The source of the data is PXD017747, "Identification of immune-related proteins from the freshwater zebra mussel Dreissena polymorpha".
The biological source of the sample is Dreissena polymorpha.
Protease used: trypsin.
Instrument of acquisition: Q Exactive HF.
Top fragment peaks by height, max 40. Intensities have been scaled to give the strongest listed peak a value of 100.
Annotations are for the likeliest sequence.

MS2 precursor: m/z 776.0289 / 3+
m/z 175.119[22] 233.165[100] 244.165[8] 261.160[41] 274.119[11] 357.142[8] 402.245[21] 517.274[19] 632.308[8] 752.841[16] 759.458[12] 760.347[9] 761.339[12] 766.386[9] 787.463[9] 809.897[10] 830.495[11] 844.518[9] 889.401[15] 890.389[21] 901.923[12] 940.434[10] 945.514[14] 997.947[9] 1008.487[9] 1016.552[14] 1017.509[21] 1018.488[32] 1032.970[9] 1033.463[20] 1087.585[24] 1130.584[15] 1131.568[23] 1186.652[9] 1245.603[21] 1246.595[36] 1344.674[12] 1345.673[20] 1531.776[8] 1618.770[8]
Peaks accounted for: y1 +R at 175.119, y3 +LN at 402.245, y4 +D at 517.274, y5 +N[Deamidated] at 632.308, y6 +E at 761.339, y7 +E at 890.389, y8 +K at 1018.488, y9 +I at 1131.568, y10 +D at 1246.595, y11 +V at 1345.673, y12 2+ +W at 766.386, y13 +S at 1618.770, y13 2+ at 809.897, y15 2+ +C[Carbamidomethyl]T at 940.434, y16 2+ +D at 997.947, y17 2+ +A at 1033.463, b2 +FL at 261.160, a2 at 233.165, internal SW at 274.119
First choice: FLADC[Carbamidomethyl]TSWVDIKEEN[Deamidated]DLNR [0.98]
Mods: carbamidomethylation on C5 and deamidation on N15 | Calculated monoisotopic mass: 2325.0583 Da | Source protein: Uncharacterized protein (DPMN_145644, A0A9D4J1D9) | Position in protein: 426-444 | Order taken from the database: F1-L2, C5-T6, L17-N18